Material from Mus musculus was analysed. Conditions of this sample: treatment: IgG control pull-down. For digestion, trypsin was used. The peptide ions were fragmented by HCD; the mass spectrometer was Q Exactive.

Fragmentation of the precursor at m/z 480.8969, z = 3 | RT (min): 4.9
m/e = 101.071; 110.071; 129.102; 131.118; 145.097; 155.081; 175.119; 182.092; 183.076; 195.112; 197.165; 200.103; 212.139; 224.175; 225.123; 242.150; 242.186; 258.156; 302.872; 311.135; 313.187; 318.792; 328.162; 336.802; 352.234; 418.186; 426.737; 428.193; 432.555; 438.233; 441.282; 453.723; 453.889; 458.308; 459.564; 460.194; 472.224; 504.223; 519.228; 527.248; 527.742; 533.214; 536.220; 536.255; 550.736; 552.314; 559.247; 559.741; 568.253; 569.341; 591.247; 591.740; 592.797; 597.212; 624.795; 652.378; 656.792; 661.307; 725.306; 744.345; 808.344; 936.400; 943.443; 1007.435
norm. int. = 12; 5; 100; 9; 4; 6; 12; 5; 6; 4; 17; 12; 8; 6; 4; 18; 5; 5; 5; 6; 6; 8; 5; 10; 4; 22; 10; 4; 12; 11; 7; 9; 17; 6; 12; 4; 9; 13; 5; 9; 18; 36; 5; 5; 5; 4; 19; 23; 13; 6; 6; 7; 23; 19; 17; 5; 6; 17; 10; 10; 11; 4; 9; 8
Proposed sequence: KLQAQM[+15.9949]KDC[+57.0215]M[+15.9949]R (90%)
Chemical formula: C56H101N19O19S3
Monoisotopic mass: 1439.6683 Da
Precursor error: +0.4 ppm
Organism: Mus musculus
Order not shown by the fragments: D8-M10
Explained peaks: y1 at 175.119; y4 at 597.212; y5 at 725.306; y8(2+) at 536.220; y10(2+) at 656.792; b2 at 242.186; b4 at 441.282; b5 at 569.341; y2-CH4SO at 258.156; y3-CH4SO at 418.186; y4-CH4SO at 533.214; y5-CH4SO at 661.307; y6-CH4SO at 808.344; y7-CH4SO at 936.400; y8-CH4SO at 1007.435; y8-CH4SO(2+) at 504.223; y9-H2O(2+) at 591.247; y9-NH3(2+) at 591.740; y10-CH4SO(2+) at 624.795; b2-H2O at 224.175; b3-H2O at 352.234; b4-H2O(2+) at 212.139; b5-NH3 at 552.314; b6-CH4SO at 652.378; prec-CH4SO(3+) at 459.564; imm. Q at 101.071